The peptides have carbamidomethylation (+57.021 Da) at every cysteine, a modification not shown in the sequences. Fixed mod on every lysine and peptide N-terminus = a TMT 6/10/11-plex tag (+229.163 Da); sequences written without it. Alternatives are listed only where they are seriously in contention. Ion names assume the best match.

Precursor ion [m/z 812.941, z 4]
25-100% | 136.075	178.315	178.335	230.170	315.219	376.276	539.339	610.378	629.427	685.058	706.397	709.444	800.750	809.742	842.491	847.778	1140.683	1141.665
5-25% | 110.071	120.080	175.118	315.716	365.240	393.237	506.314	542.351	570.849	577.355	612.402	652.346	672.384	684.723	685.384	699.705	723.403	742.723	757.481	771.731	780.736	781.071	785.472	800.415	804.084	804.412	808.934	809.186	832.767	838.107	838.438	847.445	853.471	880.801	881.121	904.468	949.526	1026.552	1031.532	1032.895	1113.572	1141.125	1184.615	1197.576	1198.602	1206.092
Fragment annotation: y1+ +K at 376.276, y2+ +Y at 539.339, y3+ +A at 610.378, y4+ +V at 709.444, y14+++ at 684.723, b1+ +Y at 393.237, b2+ +L at 506.314, b3+ +A at 577.355, b4+ +E at 706.397, b5+ +F at 853.471, b13+++ at 652.346, b15+++ +AA at 699.705, b16++ +E at 1113.572, b16+++ at 742.723, b17+++ +N at 780.736, b18+++ +S at 809.742, b19+++ +L at 847.445, a1+ at 365.240, imm. F at 120.080, imm. Y at 136.075, intact tag at 230.170, y14+++ iso1 at 685.058, b17+++ iso1 at 781.071
ID: YLAEFATGN[Deamidated]DRKEAAENSLVAYK, probability 70%; alternatively YLAEFATGNDRKEAAEN[Deamidated]SLVAYK, probability 10%; alternatively anything else, probability 20%
Too few site-determining ions to place the modification firmly.
Measured neutral mass: 3247.735 Da

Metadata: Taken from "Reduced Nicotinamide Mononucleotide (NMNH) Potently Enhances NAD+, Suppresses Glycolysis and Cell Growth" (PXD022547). The specimen is from Homo sapiens. Sample details: material: cultured cells. Protein cleavage by trypsin. Instrument: Orbitrap Fusion Lumos, HCD.